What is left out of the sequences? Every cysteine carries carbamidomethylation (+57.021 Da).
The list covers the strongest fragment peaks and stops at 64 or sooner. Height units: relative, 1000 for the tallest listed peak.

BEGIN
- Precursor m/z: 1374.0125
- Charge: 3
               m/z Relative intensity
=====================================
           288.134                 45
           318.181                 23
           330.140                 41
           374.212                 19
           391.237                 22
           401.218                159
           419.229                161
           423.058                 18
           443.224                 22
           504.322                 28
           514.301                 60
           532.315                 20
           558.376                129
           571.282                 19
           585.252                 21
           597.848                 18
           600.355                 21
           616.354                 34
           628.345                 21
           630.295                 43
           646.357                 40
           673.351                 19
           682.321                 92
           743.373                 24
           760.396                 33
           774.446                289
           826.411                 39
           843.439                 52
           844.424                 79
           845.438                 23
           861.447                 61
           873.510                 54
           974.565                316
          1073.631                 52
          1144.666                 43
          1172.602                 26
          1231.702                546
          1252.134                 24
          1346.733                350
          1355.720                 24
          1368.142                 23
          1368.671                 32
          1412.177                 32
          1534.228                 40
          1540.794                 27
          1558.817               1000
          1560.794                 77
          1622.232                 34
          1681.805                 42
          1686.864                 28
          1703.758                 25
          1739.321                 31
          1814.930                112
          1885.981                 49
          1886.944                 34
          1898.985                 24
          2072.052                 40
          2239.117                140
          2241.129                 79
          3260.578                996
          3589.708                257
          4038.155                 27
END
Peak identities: 558.376 = y5, 774.446 = y7 +SE, 873.510 = y8 +V, 974.565 = y9 +T, 1073.631 = y10 +V, 1144.666 = y11 +A, 1231.702 = y12 +S, 616.354 = y12^2, 843.439 = y16^2, 2239.117 = y23, 318.181 = b3 +IFG, 419.229 = b4 +T, 532.315 = b5 +I, 646.357 = b6 +N, 760.396 = b7 +N, 861.447 = b8 +T, 1172.602 = b11 +PVD, 1540.794 = y15-17, 401.218 = b4-18, 514.301 = b5-18, 628.345 = b6-18, 743.373 = b7-17, 844.424 = b8-17, 391.237 = a4, 504.322 = a5, 330.140 = int(NNT), 443.224 = int(TINN)
Assignment: IFGTINNTPVDLTFSCTPAGEAGAQPDNSAVTVSEGVVRK (90%)
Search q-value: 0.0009
Species: Nitrososphaera viennensis

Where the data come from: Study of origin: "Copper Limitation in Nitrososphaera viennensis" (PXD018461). The origin of the sample is Nitrososphaera viennensis EN76. Recorded for this sample: strain: EN76; material: cells; treatment: copper limitation (TETA chelator); time: 13 days; extract: TRIzol protein extract. Digestion enzyme: trypsin. Analysis was carried out on Q Exactive Plus. Charge deconvolution was applied to those fragments whose charge was readable.